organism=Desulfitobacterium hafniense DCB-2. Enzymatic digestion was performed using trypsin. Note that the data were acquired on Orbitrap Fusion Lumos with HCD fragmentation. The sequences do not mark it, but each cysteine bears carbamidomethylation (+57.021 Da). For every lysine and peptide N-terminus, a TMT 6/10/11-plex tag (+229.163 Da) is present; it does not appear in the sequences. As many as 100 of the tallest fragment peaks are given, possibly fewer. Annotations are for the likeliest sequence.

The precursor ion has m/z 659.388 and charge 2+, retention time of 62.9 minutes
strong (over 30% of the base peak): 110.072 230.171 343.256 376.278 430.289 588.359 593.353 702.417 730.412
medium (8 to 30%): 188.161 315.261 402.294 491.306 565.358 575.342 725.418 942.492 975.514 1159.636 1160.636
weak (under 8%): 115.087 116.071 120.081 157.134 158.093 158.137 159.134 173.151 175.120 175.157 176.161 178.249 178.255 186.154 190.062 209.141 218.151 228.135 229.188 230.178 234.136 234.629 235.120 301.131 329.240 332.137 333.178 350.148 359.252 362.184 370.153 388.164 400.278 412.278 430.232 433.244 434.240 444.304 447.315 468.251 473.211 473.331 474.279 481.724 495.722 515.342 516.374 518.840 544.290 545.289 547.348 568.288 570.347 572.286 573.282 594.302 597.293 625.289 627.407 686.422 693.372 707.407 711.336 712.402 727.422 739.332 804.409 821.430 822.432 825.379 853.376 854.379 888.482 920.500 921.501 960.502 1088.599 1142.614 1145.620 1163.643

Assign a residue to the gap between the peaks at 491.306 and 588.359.
The gap comes to 97.053. The residue that fits is proline (P), residue mass 97.053.

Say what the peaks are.
H immonium = 110.072 | tag ion = 230.171 | int(HP) = 235.120 | int(YH) = 301.131 | a1 = 315.261 | b1 = 343.256 | int(HPD) = 350.148 | y1-NH3 = 359.252 | int(SYH-H2O) = 370.153 | y1 = 376.278 | int(SYH) = 388.164 | a2 = 402.294 | b2-H2O = 412.278 | b2 = 430.289 | y2-NH3 = 474.279 | y2 = 491.306 | a3 = 565.358 | y3-H2O = 570.347 | b3-H2O = 575.342 | y3 = 588.359 | b3 = 593.353 | a4 = 702.417 | y4-H2O = 707.407 | b4-H2O = 712.402 | y4 = 725.418 | b4 = 730.412 | y5 = 888.482 | b6 = 942.492 | y6 = 975.514

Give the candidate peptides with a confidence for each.
LSYHPDK
Confidence in the match: 99%

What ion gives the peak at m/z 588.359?
The peak at m/z 588.359 comes from y3, that is, the last 3 residues (PDK), charge 1+.

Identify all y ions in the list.
y1, y2, y3, y4, y5 and y6.

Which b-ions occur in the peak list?
b1, b2, b3, b4 and b6.